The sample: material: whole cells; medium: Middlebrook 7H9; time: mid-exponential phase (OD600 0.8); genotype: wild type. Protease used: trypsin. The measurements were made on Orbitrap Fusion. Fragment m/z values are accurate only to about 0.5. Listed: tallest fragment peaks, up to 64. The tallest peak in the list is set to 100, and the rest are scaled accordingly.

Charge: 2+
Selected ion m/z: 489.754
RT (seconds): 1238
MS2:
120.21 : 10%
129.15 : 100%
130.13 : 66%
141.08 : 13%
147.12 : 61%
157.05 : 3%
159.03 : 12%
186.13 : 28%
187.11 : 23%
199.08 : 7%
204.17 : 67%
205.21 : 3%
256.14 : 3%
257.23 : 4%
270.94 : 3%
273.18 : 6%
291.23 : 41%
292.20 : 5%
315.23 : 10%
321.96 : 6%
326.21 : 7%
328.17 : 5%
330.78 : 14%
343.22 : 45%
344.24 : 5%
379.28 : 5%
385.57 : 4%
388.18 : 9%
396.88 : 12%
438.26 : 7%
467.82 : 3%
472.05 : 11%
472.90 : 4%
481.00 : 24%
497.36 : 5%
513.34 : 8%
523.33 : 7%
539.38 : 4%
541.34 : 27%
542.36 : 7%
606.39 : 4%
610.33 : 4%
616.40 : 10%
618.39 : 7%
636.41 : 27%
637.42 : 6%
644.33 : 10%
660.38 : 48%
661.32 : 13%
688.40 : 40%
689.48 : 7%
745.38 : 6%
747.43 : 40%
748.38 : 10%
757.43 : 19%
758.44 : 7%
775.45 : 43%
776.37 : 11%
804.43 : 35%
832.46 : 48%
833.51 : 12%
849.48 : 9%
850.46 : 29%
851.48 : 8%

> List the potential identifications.
GERPTFSGK, firm

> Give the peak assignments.
immonium F 120.21; y1-H2O+ 129.15; y1+ 147.12; a2+ 159.03; y2-H2O+ 186.13; y2+ 204.17; y3-H2O+ 273.18; y3+ 291.23; a3+ 315.23; b3-NH3+ 326.21; b3+ 343.22; y7++ 396.88; y4+ 438.26; prec-H2O++ 481.00; a5+ 513.34; b5-H2O+ 523.33; y5+ 539.38; b5+ 541.34; b5+ 13C 542.36; y6-H2O+ 618.39; y6+ 636.41; y6+ 13C 637.42; b6+ 688.40; b6+ 13C 689.48; b7-H2O+ 757.43; b7+ 775.45; b7+ 13C 776.37; b8+ 832.46; b8+ 13C 833.51